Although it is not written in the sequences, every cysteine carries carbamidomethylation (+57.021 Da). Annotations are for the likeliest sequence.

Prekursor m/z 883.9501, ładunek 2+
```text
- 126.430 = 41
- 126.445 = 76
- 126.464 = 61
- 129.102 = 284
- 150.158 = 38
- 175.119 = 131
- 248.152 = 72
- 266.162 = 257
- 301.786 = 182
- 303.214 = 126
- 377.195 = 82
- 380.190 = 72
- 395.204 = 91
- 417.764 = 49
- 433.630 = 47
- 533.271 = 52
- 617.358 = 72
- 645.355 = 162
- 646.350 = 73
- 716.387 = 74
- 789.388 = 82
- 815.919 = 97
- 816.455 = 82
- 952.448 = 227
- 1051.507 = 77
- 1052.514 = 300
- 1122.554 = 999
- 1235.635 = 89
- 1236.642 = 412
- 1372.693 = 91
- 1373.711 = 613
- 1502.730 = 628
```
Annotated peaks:
175.119,y1
303.214,y2
789.388,y7
952.448,y8
1051.507,y9
1122.554,y10
1235.635,y11
1372.693,y12
266.162,b2
395.204,b3
645.355,b5
716.387,b6
248.152,b2-H2O
377.195,b3-H2O
380.190,internal EHI
Rank 1: HKEHIAVYGEGNEKR - 99%
Modifications: none; Chemical formula: C76H119N25O24; Theoretical neutral mass: 1765.8860 Da; Precursor error: -0.2 ppm; Share of listed intensity explained: 46%; Protein: Glutamine synthetase (SMACR_09041, A0A8S8ZJC2); Location: 284-298; Neutral mass: 1765.886 Da; Order not fixed by the main ion series: H1-K2, G9-E13

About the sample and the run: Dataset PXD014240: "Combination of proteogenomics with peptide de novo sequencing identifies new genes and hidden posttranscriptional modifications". The material is from Sordaria macrospora. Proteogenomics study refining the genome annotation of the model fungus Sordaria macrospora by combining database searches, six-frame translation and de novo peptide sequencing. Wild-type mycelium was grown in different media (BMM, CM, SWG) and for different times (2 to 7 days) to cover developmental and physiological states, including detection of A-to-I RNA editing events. Experimental condition: strain: R19027 (wild type); genotype: wild type; genome: PRJNA391581; material: mycelium; time: 7 days; medium: BMM liquid medium; method: trypsin digestion, pH 8. Digestion of the proteins employed trypsin.